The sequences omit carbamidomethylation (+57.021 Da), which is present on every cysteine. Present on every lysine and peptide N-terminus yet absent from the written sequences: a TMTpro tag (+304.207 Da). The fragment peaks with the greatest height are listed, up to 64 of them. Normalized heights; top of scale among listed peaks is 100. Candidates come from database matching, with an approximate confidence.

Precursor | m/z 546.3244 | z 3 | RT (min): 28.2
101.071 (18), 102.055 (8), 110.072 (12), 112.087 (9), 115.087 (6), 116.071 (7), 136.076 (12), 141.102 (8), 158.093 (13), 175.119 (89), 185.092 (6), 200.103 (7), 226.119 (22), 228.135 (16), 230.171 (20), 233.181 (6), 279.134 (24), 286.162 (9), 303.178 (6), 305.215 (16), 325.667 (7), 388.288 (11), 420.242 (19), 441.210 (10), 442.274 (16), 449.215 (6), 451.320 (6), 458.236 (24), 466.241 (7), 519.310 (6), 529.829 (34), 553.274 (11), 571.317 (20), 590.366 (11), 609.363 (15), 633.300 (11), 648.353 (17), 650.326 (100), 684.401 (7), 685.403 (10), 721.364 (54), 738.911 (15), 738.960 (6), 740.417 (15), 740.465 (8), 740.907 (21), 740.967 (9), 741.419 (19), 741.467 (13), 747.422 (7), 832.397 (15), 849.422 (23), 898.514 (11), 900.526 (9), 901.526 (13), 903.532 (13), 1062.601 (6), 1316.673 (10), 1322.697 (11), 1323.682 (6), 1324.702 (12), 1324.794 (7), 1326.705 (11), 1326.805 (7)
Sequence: DVEVKPADR
Posterior probability: 99%
Alternative assignments: none
PTMs: only the fixed ones
Share of listed intensity explained: 25%
Bonds covered: 6 of 8
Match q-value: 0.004
Taxon: Homo sapiens
Fragment matches: 175.119 is y1; 458.236 is y4; 420.242 is b1; 648.353 is b3; 305.215 is intact tag; 609.363 is y8++; 158.093 is y1-NH3; 590.366 is b5++; 441.210 is y4-NH3; 112.087 is immonium R-NH3; 102.055 is immonium E; 747.422 is b4; 519.310 is b2

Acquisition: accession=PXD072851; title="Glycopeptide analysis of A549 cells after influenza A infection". Cells lysed in strong lysis buffer, trypsin digestion, TMT labelling, glycopeptide enrichment with phenylboronic acid beads (glyco proteome), off-line pre-fractionation, nano-LC-MS/MS on Orbitrap (Q Exactive Plus / Exploris 480). Sample details: organism: Homo sapiens; influenza A virus; strain: A549; material: cells; fraction: F13. Protease: trypsin. Ions fragmented via HCD.